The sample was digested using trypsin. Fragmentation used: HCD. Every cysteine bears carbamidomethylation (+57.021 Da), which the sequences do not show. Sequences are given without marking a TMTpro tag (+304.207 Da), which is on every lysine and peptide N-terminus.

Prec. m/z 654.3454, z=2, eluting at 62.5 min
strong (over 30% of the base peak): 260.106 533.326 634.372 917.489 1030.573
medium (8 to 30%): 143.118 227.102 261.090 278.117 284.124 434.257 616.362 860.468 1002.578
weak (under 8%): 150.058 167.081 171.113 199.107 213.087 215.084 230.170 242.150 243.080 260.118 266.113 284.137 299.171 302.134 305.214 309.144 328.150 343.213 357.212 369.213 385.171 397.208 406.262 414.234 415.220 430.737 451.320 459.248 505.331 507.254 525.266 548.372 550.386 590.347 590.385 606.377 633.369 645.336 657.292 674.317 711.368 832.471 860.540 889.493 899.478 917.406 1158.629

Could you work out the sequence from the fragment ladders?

The precursor is at m/z 654.3454, its charge is 2+, and its neutral mass is 1306.676 Da.

y ions in order from the C-terminus, measured from water plus a proton (19.018):
y1 150.058: +131.040 = M
y2 278.117: +128.059 = Q
y? 674.317: +396.200 = a stretch that the mass alone does not identify
From the last y ion up to MH+: 633.37 = a stretch that the mass alone does not identify

b fragments, read from the N-terminus, starting with one proton (1.007):
b1 434.257: +433.250 = E with the terminal +304.21
b2 533.326: +99.069 = V
b3 634.372: +101.046 = T
b5 860.468: +226.096 = possibly E + P
b6 917.489: +57.021 = G
b7 1030.573: +113.084 = L/I
b8 1158.629: +128.056 = Q
The last b ion falls 131.04 short of MH+ minus water, which corresponds to M

These steps get as far as EVT[226.096 Da]GLQM, leaving the gaps open. Mass does not tell L from I, so L stands for either.

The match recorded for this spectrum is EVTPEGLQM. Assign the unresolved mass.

226.096 = PE (calculated 226.095)
The whole peptide comes to 1306.676 Da, against 1306.676 measured.

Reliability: 0.99
Fragment annotation: 150.058: y1 | 278.117: y2 | 674.317: y6 | 434.257: b1 | 533.326: b2 | 634.372: b3 | 860.468: b5 | 917.489: b6 | 1030.573: b7 | 1158.629: b8 | 260.106: y2-H2O | 261.090: y2-NH3 | 657.292: y6-NH3 | 616.362: b3-H2O | 899.478: b6-H2O | 406.262: a1 | 505.331: a2 | 606.377: a3 | 832.471: a5 | 889.493: a6 | 1002.578: a7 | 645.336: precursor-H2O 2+ | 143.118: GL-CO internal | 171.113: GL internal | 199.107: TP internal | 227.102: PE internal | 242.150: LQ internal | 266.113: PEG-H2O internal | 284.124: PEG internal | 299.171: GLQ internal | 328.150: TPE internal | 385.171: TPEG internal | 397.208: PEGL internal | 525.266: PEGLQ internal | 305.214: tag ion